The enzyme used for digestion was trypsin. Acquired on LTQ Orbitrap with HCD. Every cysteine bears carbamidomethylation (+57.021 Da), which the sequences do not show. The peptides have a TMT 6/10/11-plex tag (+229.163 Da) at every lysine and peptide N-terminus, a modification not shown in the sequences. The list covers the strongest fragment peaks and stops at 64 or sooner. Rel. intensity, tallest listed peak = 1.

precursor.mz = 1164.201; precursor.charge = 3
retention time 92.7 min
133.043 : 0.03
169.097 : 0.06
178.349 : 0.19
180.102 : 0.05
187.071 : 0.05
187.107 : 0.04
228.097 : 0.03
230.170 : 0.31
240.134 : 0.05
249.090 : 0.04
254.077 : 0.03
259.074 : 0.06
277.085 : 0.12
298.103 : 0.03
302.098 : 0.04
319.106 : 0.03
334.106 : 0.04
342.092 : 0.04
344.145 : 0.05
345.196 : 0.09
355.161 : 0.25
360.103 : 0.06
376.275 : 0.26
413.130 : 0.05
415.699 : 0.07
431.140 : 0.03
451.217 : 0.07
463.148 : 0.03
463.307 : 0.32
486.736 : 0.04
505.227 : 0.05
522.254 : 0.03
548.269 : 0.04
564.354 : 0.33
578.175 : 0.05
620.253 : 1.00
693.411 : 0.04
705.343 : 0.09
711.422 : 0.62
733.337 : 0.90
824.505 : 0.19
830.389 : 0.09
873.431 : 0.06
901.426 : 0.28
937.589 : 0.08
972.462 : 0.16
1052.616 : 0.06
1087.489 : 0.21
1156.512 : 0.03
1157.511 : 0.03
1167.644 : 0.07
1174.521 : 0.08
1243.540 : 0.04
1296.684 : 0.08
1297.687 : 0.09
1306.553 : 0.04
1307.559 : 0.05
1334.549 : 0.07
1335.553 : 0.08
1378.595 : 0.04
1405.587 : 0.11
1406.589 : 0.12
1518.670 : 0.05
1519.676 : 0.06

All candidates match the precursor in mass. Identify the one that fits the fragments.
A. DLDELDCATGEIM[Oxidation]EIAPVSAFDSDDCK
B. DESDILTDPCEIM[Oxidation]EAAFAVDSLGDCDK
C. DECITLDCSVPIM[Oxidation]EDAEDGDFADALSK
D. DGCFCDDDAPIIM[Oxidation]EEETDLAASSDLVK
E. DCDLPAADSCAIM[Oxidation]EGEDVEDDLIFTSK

E - DCDLPAADSCAIM[Oxidation]EGEDVEDDLIFTSK. Matched fragment ions of the b and y series: 2 for A, 2 for B, 4 for C, 2 for D and 21 for E.

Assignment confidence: firm, 99%
Fragment assignments: 133.043: imm. C(cam), 169.097: int. PA, 187.071: int. AD, 230.170: intact tag, 240.134: int. PAA, 249.090: int. M[Oxidation]E-28, 259.074: int. M[Oxidation]E-18, 277.085: int. M[Oxidation]E, 302.098: int. GED, 319.106: int. SCA, 334.106: int. M[Oxidation]EG, 342.092: int. EDD-18, 344.145: int. EDV, 345.196: b1, 355.161: int. PAAD, 360.103: int. EDD, 376.275: y1, 431.140: int. EGED, 463.148: int. M[Oxidation]EGE, 463.307: y2, 505.227: b2, 564.354: y3, 620.253: b3, 693.411: y4-18, 705.343: a4, 711.422: y4, 733.337: b4, 824.505: y5, 830.389: b5, 873.431: a6, 901.426: b6, 937.589: y6, 972.462: b7, 1052.616: y7, 1087.489: b8, 1156.512: b9-18, 1157.511: b9-18 isotope, 1167.644: y8, 1174.521: b9, 1296.684: y9, 1297.687: y9 isotope, 1306.553: a10, 1307.559: a10 isotope, 1334.549: b10, 1335.553: b10 isotope, 1405.587: b11, 1406.589: b11 isotope, 1518.670: b12, 1519.676: b12 isotope